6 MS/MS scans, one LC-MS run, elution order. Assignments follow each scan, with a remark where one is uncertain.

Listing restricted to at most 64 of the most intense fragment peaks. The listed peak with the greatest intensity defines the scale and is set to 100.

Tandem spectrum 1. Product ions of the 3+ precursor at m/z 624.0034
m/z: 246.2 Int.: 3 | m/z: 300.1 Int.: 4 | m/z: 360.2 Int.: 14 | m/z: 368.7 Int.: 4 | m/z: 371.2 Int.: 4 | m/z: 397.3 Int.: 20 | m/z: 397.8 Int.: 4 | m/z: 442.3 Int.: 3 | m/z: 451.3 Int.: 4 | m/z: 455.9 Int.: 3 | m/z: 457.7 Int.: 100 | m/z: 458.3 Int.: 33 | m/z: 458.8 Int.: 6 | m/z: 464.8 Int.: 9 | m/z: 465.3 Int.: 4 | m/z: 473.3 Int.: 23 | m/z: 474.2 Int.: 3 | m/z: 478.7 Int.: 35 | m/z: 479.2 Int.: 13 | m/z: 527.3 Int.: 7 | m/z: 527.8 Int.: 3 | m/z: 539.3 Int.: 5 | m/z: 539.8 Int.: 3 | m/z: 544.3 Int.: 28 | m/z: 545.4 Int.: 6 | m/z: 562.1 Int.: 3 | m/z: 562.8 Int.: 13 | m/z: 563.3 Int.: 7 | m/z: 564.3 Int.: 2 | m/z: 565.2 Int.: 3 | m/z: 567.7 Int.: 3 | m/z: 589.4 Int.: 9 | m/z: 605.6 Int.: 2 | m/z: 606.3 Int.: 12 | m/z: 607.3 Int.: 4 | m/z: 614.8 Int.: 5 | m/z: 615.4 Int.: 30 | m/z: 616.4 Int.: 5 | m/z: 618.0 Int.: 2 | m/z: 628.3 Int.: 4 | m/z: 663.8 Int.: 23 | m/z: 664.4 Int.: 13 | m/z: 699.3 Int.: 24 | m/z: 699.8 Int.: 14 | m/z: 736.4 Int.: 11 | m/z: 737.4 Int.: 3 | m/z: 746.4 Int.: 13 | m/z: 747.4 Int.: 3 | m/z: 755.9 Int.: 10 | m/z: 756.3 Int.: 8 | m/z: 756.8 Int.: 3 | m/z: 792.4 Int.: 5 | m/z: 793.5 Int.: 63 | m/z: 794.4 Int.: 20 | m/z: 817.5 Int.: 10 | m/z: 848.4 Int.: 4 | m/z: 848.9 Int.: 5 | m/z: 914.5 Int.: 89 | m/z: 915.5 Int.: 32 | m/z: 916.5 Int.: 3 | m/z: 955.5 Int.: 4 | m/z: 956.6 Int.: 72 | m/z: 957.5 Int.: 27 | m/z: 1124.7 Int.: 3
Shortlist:
- [TMTpro]-GIGGFGYPAMAAINAR | 99%
Theoretical neutral mass: 1868.9892 Da | Precursor error: -0.4 ppm | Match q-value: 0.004 | Protein's organism: Homo sapiens | Precursor neutral mass: 1868.988 Da | Peptide ends: one end was not made by the enzyme
Fragment ions:
y9++ 457.7
y9 914.5
b7 956.6
b6 793.5
b7++ 478.7
y9 isotope 915.5
y6 615.4
y5 544.3
b7 isotope 957.5
b12++ 699.3
b11++ 663.8
y4 473.3
b6++ 397.3
b6 isotope 794.4
y3 360.2
y7 746.4
b9++ 562.8
b5 736.4
b13++ 755.9
y8 817.5
b4 589.4
y5 isotope 545.4
y10++ 539.3
y6 isotope 616.4
b10++ 628.3
b15++ 848.4
b5 isotope 737.4
y4 isotope 474.2
y7 isotope 747.4
b9 1124.7
y11++ 567.7
y2 246.2

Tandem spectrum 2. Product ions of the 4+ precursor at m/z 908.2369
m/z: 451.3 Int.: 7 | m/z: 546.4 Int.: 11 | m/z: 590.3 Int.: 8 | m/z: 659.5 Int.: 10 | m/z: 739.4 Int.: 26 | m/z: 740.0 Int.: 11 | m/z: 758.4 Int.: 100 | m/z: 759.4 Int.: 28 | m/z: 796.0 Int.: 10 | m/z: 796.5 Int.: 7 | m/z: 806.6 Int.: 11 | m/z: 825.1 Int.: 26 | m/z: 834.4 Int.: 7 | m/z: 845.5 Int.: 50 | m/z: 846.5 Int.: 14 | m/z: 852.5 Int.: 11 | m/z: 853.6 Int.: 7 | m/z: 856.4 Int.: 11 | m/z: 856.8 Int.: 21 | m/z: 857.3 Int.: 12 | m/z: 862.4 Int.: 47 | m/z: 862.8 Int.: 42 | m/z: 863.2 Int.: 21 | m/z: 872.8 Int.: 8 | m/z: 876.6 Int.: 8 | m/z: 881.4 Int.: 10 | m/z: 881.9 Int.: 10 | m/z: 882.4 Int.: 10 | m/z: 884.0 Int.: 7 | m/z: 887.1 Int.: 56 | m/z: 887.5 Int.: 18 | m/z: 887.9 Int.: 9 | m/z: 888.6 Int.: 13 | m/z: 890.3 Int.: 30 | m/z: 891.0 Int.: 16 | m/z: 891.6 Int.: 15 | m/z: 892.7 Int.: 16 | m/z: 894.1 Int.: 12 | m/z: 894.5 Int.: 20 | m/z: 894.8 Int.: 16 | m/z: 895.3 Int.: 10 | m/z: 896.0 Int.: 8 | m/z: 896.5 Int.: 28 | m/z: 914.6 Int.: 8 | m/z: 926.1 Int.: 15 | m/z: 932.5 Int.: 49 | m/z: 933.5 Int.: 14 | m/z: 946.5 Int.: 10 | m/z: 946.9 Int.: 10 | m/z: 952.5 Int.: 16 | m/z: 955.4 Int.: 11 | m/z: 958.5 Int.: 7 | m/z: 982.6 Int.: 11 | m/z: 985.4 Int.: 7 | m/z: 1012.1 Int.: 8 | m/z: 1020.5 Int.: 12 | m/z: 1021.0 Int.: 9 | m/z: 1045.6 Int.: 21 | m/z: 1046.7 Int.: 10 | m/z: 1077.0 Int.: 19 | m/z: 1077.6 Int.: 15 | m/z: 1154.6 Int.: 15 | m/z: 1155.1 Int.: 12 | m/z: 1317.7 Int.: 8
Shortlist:
- IITHPNFNGNTLDNDIM[Oxidation]LIK[TMTpro]LSSPATLNSR | 90%
Theoretical neutral mass: 3628.9208 Da | Precursor error: -0.6 ppm | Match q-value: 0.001 | Protein's organism: Sus scrofa | Precursor neutral mass: 3628.918 Da
Fragment ions:
y7 758.4
y8 845.5
y9 932.5
b20+++ 862.4
y7 isotope 759.4
b15-H2O++ 825.1
y11++ 739.4
y10 1045.6
b19++ 1077.0
y14++ 926.1
y18++ 1154.6
y9 isotope 933.5
y8 isotope 846.5
b18++ 1020.5
y15++ 982.6
y13++ 852.5
y10 isotope 1046.7
y12++ 796.0
y5 590.3
y9-H2O 914.6
b23+++ 958.5

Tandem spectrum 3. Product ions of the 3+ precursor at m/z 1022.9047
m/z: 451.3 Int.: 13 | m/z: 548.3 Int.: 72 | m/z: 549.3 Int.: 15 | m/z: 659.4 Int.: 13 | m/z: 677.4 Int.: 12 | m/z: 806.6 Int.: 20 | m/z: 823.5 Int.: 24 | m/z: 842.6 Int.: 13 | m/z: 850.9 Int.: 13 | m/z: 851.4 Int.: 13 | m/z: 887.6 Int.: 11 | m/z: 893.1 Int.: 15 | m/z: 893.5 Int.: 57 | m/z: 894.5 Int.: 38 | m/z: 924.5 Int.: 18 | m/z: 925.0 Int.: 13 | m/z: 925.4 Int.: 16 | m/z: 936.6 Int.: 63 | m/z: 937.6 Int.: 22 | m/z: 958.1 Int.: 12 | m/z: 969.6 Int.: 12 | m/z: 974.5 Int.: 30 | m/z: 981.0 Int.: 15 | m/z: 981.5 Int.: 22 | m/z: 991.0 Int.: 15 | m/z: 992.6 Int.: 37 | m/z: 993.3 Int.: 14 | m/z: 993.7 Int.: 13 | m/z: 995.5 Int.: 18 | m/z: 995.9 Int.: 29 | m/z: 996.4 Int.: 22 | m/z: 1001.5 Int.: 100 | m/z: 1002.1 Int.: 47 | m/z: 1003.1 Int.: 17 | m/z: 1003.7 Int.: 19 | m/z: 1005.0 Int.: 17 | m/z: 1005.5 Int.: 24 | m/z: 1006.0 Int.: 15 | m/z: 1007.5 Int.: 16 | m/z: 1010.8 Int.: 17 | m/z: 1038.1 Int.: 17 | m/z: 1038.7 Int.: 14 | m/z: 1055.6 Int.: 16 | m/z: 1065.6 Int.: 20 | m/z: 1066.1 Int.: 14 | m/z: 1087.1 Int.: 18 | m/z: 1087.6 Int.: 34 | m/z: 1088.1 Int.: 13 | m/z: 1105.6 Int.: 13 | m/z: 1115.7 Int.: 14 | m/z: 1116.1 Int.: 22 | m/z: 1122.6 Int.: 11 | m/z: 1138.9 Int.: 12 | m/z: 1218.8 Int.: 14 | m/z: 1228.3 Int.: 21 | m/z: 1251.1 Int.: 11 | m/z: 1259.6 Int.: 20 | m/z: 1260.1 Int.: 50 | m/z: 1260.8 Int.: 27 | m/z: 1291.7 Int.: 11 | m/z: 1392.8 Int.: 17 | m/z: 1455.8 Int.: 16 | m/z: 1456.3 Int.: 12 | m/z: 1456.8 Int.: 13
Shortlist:
- [TMTpro]-YQNLLPLFVGHN[Deamidated]M[Oxidation]LLVSEEPK[TMTpro] | 75%
- [TMTpro]-YQNLLPLFVGHNM[Oxidation]LLVSEEPK[TMTpro] isolated at M+1 | 15%
Protein's organism: Homo sapiens | Precursor neutral mass: 3065.692 Da
Fragment ions (best match):
y2 548.3
b5 936.6
y5 893.5
b19++ 1260.1
y5 isotope 894.5
y6 992.6
b16++ 1087.6
b4 823.5
b5 isotope 937.6
b14++ 981.5
y4 806.6
b15++ 1038.1
b9 1392.8
y2 isotope 549.3
y8 1218.8
y16++ 1066.1
y1 451.3
b13++ 925.0
b12-H2O++ 842.6
b12++ 851.4
y7 1105.6
y3 677.4
y13++ 887.6

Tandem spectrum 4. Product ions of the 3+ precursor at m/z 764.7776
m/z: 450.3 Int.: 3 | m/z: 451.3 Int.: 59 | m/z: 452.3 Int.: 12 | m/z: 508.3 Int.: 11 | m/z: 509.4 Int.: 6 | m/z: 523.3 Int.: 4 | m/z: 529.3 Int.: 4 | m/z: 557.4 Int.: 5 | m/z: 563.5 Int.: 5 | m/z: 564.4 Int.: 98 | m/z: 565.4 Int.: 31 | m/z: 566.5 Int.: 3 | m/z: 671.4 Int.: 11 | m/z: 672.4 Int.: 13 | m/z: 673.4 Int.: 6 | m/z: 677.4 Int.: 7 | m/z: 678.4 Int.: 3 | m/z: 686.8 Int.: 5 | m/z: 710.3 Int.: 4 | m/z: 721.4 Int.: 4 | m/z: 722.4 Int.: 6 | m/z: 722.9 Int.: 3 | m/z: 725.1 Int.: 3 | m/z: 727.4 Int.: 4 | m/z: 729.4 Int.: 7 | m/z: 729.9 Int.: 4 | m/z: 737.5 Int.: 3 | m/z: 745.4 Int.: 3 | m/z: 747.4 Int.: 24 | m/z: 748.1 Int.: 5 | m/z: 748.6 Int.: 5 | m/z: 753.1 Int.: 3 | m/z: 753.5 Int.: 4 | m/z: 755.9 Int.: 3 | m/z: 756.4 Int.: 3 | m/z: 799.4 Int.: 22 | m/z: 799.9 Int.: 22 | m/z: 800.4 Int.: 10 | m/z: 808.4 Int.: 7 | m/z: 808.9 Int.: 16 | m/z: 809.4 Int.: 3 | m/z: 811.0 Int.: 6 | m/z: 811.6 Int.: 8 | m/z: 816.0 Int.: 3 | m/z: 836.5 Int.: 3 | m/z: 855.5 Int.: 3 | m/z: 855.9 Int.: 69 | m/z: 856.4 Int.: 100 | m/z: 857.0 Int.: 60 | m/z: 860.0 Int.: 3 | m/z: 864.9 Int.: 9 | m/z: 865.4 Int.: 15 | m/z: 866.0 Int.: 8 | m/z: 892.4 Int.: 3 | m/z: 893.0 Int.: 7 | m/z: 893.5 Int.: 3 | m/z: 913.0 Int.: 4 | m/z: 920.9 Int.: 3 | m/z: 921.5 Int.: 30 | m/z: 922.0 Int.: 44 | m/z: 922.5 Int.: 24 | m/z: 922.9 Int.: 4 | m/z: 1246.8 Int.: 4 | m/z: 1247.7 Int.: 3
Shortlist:
- IGC[Carbamidomethyl]LLSGGLDSSLVAATLLK[TMTpro] | 60%
Precursor neutral mass: 2291.311 Da
Fragment ions:
y2 564.4
b18-H2O++ 855.9
y1 451.3
b19++ 922.0
y2 isotope 565.4
b17-H2O++ 799.4
b17++ 808.9
b18++ 865.4
y1 isotope 452.3
y3 677.4
b5 557.4
y3 isotope 678.4

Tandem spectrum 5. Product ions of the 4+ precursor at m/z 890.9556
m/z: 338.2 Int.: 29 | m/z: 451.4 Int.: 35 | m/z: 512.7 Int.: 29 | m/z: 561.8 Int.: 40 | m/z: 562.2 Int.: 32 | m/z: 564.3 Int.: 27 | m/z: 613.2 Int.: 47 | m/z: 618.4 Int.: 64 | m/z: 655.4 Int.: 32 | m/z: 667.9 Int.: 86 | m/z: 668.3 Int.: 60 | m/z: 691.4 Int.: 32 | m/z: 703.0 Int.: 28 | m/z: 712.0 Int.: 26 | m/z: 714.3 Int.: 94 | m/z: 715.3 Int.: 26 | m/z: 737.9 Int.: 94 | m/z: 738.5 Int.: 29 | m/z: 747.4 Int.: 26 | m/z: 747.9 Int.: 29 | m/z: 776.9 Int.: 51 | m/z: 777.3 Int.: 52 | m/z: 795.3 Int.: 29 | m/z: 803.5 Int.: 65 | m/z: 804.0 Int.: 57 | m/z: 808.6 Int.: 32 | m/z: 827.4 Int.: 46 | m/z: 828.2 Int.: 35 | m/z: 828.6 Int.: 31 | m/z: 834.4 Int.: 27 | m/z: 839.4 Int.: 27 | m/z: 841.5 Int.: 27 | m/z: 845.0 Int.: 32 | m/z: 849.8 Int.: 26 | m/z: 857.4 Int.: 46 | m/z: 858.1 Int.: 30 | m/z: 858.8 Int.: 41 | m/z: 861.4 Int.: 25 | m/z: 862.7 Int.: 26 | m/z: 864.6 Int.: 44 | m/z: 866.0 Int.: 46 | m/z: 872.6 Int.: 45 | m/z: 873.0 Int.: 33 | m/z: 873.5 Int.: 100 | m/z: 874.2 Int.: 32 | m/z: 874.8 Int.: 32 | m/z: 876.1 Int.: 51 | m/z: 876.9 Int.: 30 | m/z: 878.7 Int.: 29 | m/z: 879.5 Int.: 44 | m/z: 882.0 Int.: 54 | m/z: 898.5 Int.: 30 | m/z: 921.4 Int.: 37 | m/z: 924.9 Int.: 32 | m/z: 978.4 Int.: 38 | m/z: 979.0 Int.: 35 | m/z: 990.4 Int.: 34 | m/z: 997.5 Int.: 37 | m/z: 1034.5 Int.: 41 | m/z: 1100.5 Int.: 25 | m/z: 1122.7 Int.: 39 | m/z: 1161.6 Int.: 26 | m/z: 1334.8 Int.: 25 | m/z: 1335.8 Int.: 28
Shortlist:
- [TMTpro]-LYQSNLVLVSAINGAC[Carbamidomethyl]PAGGC[Carbamidomethyl]LVALTC[Carbamidomethyl]DYR isolated at M+1 | 75%
- [TMTpro]-LYQSNLVLVSAIN[Deamidated]GAC[Carbamidomethyl]PAGGC[Carbamidomethyl]LVALTC[Carbamidomethyl]DYR | 15%
Protein's organism: Homo sapiens | Precursor neutral mass: 3559.793 Da (M+1 peak)
Fragment ions (best match):
y5 714.3
y14++ 776.9
y4 613.2
y6 827.4
y19++ 1034.5
b7 1122.7
y18++ 978.4
y8 997.5
y17++ 921.4
b15++ 924.9
b3-H2O 691.4
y7 898.5
y2 338.2
b2-NH3 564.3
y5 isotope 715.3
b9 1334.8

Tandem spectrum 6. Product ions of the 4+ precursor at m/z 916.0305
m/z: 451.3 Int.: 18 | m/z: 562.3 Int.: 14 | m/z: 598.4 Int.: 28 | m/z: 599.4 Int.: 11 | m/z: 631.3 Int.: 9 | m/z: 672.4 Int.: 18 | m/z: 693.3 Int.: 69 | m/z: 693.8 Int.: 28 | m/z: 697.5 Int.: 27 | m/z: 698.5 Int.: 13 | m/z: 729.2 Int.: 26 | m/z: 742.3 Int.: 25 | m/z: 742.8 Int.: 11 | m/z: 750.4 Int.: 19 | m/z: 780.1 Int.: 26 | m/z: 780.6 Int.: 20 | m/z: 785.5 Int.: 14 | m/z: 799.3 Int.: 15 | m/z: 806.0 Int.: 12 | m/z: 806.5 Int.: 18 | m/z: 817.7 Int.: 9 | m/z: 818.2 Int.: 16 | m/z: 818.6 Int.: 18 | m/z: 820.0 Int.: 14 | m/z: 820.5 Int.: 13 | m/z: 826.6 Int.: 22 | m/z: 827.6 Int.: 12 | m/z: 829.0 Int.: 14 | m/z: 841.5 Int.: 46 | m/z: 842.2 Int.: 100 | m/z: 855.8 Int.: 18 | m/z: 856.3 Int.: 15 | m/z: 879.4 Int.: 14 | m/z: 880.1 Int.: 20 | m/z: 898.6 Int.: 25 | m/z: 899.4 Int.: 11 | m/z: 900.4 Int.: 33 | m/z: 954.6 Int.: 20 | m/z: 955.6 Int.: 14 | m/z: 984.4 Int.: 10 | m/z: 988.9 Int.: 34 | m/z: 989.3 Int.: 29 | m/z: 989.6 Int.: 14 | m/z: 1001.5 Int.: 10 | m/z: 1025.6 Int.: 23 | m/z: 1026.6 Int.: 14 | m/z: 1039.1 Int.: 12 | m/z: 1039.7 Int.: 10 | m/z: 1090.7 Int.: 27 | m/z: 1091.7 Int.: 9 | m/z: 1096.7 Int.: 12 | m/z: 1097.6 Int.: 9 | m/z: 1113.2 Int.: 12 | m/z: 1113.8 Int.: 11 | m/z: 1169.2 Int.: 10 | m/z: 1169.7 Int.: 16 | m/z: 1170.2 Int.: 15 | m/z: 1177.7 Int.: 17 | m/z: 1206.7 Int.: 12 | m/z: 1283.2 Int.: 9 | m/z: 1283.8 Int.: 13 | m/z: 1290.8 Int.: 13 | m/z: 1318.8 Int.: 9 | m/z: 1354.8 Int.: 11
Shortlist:
- [TMTpro]-K[TMTpro]LAYVAAGDLAPINAFIGGLAAQEVM[Oxidation]K[TMTpro] isolated at M+1 | 70%
- [TMTpro]-K[TMTpro]LAYVAAGDLAPIN[Deamidated]AFIGGLAAQEVM[Oxidation]K[TMTpro] | 20%
Protein's organism: Homo sapiens | Precursor neutral mass: 3660.093 Da (M+1 peak)
Fragment ions (best match):
b11++ 841.5
y2 598.4
y3 697.5
y6 or y17++ 1025.6
y4 826.6
y5 954.6
y1 451.3
y5 isotope 955.6
y3 isotope 698.5
b15++ 1039.1
b10++ 806.0
y7 1096.7
y4 isotope 827.6
y2 isotope 599.4
b17++ 1169.2
y7 isotope 1097.6

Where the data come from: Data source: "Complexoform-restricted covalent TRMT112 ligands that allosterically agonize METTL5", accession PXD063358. Taxonomy: Homo sapiens. The sample: strain: Ramos; material: cells; extract: streptavidin enrichment of probe-labelled proteins (protein-directed ABPP); method: TMT multiplex, MS3, Orbitrap; multiplexed conditions: DMSO or competitors FWG-1A, FWG-1B, FWG-2A, FWG-2B (50 µM, 3 h) followed by alkyne probes FWG-3A, FWG-3B, FWG-4A, FWG-4B (10 µM, 1 h); fraction: 01. Proteolysis was carried out with trypsin. Acquired with CID fragmentation. Fragment m/z values are accurate only to about 0.5.